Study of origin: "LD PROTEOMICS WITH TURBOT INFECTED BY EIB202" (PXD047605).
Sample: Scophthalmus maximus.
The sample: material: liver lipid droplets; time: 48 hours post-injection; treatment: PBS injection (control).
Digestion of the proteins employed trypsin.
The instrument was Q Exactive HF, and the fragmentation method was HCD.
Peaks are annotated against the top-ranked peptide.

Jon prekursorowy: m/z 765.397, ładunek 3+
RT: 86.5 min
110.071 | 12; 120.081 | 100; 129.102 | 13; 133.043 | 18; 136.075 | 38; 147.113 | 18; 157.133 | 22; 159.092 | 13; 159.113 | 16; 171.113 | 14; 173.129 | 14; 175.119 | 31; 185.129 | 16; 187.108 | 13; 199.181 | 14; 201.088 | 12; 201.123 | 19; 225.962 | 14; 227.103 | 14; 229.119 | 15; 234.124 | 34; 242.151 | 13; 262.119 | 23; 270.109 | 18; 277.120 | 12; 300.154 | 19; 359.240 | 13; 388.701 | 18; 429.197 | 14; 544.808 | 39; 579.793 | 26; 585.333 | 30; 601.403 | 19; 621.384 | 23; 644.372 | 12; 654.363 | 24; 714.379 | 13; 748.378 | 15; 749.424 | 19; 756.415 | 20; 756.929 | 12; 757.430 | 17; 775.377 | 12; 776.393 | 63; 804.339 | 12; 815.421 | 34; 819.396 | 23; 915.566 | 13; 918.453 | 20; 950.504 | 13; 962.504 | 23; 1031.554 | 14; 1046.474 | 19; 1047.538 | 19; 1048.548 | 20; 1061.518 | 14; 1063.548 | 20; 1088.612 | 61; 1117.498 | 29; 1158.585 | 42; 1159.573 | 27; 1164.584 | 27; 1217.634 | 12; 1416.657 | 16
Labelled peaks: 175.119 y(1), 359.240 y(3), 585.333 y(5), 714.379 y(6), 815.421 y(7), 962.504 y(8), 1063.548 y(9), 1164.584 y(10), 262.119 b(2), 819.396 b(7), 918.453 b(8), 1031.554 b(9), 234.124 a(2), 120.081 immonium F
Peptide call: [Carbamidomethyl]-GFLEVTDVLVTTFTEPEALR
How sure: long shot
Other possibilities: -
Observed mass: 2293.169 Da